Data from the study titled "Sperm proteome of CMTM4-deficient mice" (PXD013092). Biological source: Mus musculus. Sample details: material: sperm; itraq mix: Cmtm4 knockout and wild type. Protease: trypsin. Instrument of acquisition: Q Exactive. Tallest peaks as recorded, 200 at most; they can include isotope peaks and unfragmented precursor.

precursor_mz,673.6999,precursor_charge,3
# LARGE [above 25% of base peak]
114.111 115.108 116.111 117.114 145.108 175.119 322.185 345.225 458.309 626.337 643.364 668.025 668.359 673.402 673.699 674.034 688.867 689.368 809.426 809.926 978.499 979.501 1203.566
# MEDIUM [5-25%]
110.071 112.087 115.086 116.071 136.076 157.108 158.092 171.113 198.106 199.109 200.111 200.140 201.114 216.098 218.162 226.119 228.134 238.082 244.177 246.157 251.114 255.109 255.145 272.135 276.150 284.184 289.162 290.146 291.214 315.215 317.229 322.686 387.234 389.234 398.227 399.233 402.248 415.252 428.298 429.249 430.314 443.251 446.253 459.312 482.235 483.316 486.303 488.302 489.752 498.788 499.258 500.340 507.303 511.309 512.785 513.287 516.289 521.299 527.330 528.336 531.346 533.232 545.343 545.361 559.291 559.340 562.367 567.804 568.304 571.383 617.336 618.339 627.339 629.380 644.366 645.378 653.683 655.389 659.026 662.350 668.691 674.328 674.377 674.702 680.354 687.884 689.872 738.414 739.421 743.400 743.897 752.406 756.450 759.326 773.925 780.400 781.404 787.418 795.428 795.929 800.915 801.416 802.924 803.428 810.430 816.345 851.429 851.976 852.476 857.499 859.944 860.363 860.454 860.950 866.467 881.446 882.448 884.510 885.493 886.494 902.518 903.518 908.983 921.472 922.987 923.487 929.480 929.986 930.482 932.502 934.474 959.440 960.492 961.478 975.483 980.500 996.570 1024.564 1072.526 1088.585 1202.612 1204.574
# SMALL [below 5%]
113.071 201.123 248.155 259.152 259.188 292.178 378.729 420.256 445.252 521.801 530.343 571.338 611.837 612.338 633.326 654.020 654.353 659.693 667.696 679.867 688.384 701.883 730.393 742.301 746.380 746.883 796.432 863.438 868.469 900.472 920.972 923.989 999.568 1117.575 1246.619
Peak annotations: 175.119 [y1+], 289.162 [y2+], 402.248 [y3+], 516.289 [y4+], 617.336 [y5+], 780.400 [y6+], 881.446 [y7+], 978.499 [y8+], 489.752 [y8++], 567.804 [y9++], 688.867 [y11++], 746.380 [y12++], 802.924 [y13++], 859.944 [y14++], 415.252 [b2+], 643.364 [b4+], 322.185 [b4++], 756.450 [b5+], 378.729 [b5++], 885.493 [b6+], 443.251 [b6++], 521.299 [b7++], 701.883 [b10++], 752.406 [b11++], 809.426 [b12++], 922.987 [b14++], 157.108 [y1-H2O+], 158.092 [y1-NH3+], 272.135 [y2-NH3+], 499.258 [y4-NH3+], 863.438 [y7-H2O+], 960.492 [y8-H2O+], 961.478 [y8-NH3+], 1117.575 [y9-NH3+], 559.291 [y9-NH3++], 1246.619 [y10-NH3+], 679.867 [y11-H2O++], 680.354 [y11-NH3++], 851.429 [y14-NH3++], 398.227 [b2-NH3+], 511.309 [b3-NH3+], 626.337 [b4-NH3+], 739.421 [b5-NH3+], 868.469 [b6-NH3+], 1024.564 [b7-NH3+], 512.785 [b7-NH3++], 611.837 [b9-NH3++], 743.400 [b11-H2O++], 743.897 [b11-NH3++], 800.915 [b12-NH3++], 500.340 [a3+], 857.499 [a6+], 667.696 [prec-H2O+++], 668.025 [prec-NH3+++], 673.699 [prec+++], 171.113 [int PT-CO], 199.109 [int PT], 200.140 [int NL-CO], 216.098 [int TN], 228.134 [int NL], 399.233 [int IER], 112.087 [imm. R-NH3], 136.076 [imm. Y], 145.108 [cleaved tag], 114.111 [tag reporter], 115.108 [tag reporter], 116.111 [tag reporter], 117.114 [tag reporter], 322.686 [b4++ 13C], 513.287 [b7-NH3++ 13C], 521.801 [b7++ 13C], 568.304 [y9++ 13C], 612.338 [b9-NH3++ 13C], 618.339 [y5+ 13C], 627.339 [b4-NH3+ 13C], 644.366 [b4+ 13C], 668.359 [prec-NH3+++ 13C], 668.691 [prec-NH3+++ 13C2], 674.034 [prec+++ 13C], 689.368 [y11++ 13C], 689.872 [y11++ 13C2], 746.883 [y12++ 13C], 781.404 [y6+ 13C], 801.416 [b12-NH3++ 13C], 803.428 [y13++ 13C], 809.926 [b12++ 13C], 810.430 [b12++ 13C2], 882.448 [y7+ 13C], 886.494 [b6+ 13C], 923.487 [b14++ 13C], 923.989 [b14++ 13C2], 979.501 [y8+ 13C], 980.500 [y8+ 13C2]
First choice: (+144.10)-RNLDIERPTYTNLNR
Assignment confidence: 99%
Modifications: an iTRAQ 4-plex tag on the N-terminus | Formula: C83[13C]3H143N28[15N]O27 | Backbone bonds with an ion: 14 of 14 | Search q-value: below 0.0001